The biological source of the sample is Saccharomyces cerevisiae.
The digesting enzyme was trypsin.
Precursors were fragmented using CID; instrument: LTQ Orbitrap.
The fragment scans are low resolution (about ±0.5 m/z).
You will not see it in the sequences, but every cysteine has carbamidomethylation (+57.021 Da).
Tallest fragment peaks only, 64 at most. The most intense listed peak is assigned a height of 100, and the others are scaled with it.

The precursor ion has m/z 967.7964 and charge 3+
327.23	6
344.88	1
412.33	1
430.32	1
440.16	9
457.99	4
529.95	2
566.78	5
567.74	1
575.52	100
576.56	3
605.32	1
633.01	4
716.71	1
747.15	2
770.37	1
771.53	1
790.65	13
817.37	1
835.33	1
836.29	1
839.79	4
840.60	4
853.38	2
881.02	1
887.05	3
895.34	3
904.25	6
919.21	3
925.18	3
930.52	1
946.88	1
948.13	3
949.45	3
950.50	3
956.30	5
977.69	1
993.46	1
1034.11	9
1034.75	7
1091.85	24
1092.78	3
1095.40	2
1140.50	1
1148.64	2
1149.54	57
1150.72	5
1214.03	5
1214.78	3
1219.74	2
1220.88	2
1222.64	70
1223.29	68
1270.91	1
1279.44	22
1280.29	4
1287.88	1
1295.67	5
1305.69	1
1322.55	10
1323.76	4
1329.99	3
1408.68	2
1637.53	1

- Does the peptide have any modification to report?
  Yes, it is modified: acetylation on the N-terminus.

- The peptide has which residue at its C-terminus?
  R = arginine.

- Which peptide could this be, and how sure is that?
  [Acetyl]-SNTLFDDIFQVSEVDPGRYNKVCR
Posterior probability: 0.90

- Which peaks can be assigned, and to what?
  1149.54 = y9; 575.52 = y9++; 790.65 = y13++; 839.79 = y14++; 1034.11 = y17++; 1091.85 = y18++; 1222.64 = y20++; 1279.44 = y21++; 457.99 = b4; 948.13 = b8; 1095.40 = b9; 1223.29 = b10; 1322.55 = b11; 440.16 = b4-H2O; 1150.72 = y9 iso1